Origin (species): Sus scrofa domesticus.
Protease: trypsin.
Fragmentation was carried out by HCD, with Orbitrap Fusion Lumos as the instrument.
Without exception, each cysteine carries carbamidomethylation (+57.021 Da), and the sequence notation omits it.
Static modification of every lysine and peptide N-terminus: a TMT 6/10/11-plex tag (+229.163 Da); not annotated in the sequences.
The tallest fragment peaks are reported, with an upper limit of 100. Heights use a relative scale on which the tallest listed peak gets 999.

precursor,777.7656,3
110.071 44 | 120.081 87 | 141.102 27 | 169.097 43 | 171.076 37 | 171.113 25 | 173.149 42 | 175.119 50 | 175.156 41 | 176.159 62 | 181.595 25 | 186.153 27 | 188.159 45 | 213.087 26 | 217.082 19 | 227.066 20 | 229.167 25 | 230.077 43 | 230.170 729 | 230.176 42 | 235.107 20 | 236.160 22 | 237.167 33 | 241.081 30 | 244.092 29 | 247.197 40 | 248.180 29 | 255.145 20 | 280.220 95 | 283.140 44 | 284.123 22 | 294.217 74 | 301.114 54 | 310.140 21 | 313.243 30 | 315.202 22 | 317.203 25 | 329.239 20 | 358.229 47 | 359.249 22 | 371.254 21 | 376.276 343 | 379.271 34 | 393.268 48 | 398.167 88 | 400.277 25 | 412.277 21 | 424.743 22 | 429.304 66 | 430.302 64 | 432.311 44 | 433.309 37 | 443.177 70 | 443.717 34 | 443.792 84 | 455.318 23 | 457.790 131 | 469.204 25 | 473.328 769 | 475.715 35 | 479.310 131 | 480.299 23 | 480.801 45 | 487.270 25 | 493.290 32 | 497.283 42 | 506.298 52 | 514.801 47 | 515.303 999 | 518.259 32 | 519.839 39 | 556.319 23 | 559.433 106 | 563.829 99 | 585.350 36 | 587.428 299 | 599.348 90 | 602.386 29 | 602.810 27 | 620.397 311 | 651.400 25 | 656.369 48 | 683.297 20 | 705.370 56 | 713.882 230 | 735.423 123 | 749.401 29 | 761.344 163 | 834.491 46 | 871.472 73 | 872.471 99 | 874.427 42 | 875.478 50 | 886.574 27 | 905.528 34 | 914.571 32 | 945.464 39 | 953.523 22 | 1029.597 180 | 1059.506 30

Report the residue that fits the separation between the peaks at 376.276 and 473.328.
The separation is 97.052, consistent with proline (P) at residue mass 97.053.

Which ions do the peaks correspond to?
376.276 y1 +K | 473.328 y2 +P | 237.167 y2++ | 620.397 y3 +F | 735.423 y4 +D | 834.491 y5 +V | 905.528 y6 +A | 587.428 b1 +K | 294.217 b1++ | 393.268 b3++ +PT | 914.571 b4 +E | 457.790 b4++ | 1029.597 b5 +D | 515.303 b5++ | 563.829 b6++ +P | 599.348 b7++ +A | 656.369 b8++ +N | 713.882 b9++ +D | 749.401 b10++ +A | 359.249 y1-NH3 | 455.318 y2-H2O | 602.386 y3-H2O | 506.298 b5-H2O++ | 705.370 b9-NH3++ | 559.433 a1 | 886.574 a4 | 141.102 int(PA-CO) | 169.097 int(PA) | 171.113 int(AV) | 213.087 int(DP) | 230.077 int(ND) | 283.140 int(PAN) | 284.123 int(DPA) | 301.114 int(AND) | 398.167 int(DPAN) | 443.177 int(PTED) | 469.204 int(PANDA) | 120.081 imm(F) | 230.170 cleaved tag

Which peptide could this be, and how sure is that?
KPTEDPANDAVDFPK
P(correct): 0.99

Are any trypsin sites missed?
None were missed.